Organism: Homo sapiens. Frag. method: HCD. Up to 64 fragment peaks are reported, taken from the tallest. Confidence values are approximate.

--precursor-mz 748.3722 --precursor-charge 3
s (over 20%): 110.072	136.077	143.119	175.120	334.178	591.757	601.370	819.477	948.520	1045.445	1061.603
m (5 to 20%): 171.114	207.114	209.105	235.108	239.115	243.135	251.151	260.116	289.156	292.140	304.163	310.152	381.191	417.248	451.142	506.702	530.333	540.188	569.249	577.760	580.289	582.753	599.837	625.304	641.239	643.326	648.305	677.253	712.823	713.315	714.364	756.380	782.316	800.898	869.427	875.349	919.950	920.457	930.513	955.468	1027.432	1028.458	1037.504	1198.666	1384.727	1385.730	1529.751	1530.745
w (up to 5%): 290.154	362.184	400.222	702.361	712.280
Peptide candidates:
#1 [Acetyl]-LYATHAC[Carbamidomethyl]GEHLEAFALLER 99%
Mods: acetylation on the N-terminus and carbamidomethylation on C7
Elemental formula: C100H151N27O30S
Monoisotopic mass: 2242.0841 Da
Mass error: +4.8 ppm
Share of listed intensity explained: 69%
Cleavages seen: 10 of 18
Measured neutral mass: 2242.095 Da
Ions assigned: 110.07 is Imm-H; 136.08 is Imm-Y; 175.12 is y1; 207.11 is int(YA-CO); 209.11 is int(HA); 235.11 is int(YA); 239.12 is int(TH); 243.14 is int(LE); 251.15 is int(HL); 290.15 is int(AFA); 292.14 is int(ATH-H2O); 304.16 is y2; 310.15 is int(ATH); 381.19 is int(ATHA); 400.22 is y3-NH3; 417.25 is y3; 530.33 is y4; 582.75 is b10-H2O^2; 591.76 is b10^2; 599.84 is y10^2; 601.37 is y5; 648.31 is b11^2; 712.82 is b12^2; 819.48 is y7; 930.51 is y8-H2O; 948.52 is y8; 1027.43 is b9-H2O; 1045.45 is b9; 1061.60 is y9; 1198.67 is y10; 1384.73 is y12; 1385.73 is y12 iso1